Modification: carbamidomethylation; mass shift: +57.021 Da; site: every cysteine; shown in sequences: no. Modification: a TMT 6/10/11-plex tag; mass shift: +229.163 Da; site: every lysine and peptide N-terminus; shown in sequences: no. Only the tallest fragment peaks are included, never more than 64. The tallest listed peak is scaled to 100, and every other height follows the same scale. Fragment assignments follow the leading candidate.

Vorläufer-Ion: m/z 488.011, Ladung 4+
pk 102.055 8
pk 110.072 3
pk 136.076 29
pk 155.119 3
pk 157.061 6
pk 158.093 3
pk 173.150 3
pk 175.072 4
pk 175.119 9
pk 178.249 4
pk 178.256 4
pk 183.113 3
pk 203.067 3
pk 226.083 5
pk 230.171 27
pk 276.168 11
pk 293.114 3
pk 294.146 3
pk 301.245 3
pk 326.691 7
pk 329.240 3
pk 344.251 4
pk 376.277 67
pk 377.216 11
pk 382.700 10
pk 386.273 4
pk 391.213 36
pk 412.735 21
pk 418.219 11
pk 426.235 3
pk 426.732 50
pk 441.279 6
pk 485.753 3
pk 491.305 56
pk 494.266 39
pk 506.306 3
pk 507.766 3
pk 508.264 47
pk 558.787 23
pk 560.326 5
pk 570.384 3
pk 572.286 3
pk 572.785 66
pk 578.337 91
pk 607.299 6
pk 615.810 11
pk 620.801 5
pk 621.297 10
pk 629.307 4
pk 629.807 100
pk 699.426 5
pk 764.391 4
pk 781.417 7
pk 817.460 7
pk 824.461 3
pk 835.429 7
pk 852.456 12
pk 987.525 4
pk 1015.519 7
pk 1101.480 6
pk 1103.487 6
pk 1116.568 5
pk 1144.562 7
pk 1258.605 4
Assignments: y1 +K = 376.277, y2 +D = 491.305, y3 +S = 578.337, b1 +R = 386.273, b3++ +HE = 326.691, b4 +E = 781.417, b4++ = 391.213, b5 +A = 852.456, b5++ = 426.732, b6 +Y = 1015.519, b6++ = 508.264, b7 +E = 1144.562, b7++ = 572.785, b8 +N = 1258.605, b8++ = 629.807, y3-H2O = 560.326, b2-NH3 = 506.306, b4-NH3 = 764.391, b4-NH3++ = 382.700, b5-NH3 = 835.429, b5-NH3++ = 418.219, b8-H2O++ = 620.801, b8-NH3++ = 621.297, a5 = 824.461, a6 = 987.525, a7 = 1116.568, internal-SD-CO = 175.072, internal-SD = 203.067, internal-YE = 293.114, immonium E = 102.055, immonium H = 110.072, immonium Y = 136.076, cleaved tag = 230.171
Candidate sequences:
1) RHEEAYENISDK	confident
Elemental formula: C78[13C]8H135N21[15N]2O28; Calculated monoisotopic mass: 1948.0056 Da; Cleavages seen: 10 of 11; From protein: Superfamily I DNA/RNA helicase (Dhaf_0634, B8FV53); Residues: 177-188; Organism: Desulfitobacterium hafniense; Neutral mass: 1948.015 Da

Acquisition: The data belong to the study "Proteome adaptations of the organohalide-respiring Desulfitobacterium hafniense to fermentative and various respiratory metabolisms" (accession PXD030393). The sample was prepared from Desulfitobacterium hafniense DCB-2. Experimental condition: strain: DCB-2; material: cells; extract: OFF-Gel peptide fraction; fraction: 03. The peptides result from digestion with trypsin. The instrument in this experiment was Orbitrap Fusion Lumos; ions were fragmented by HCD.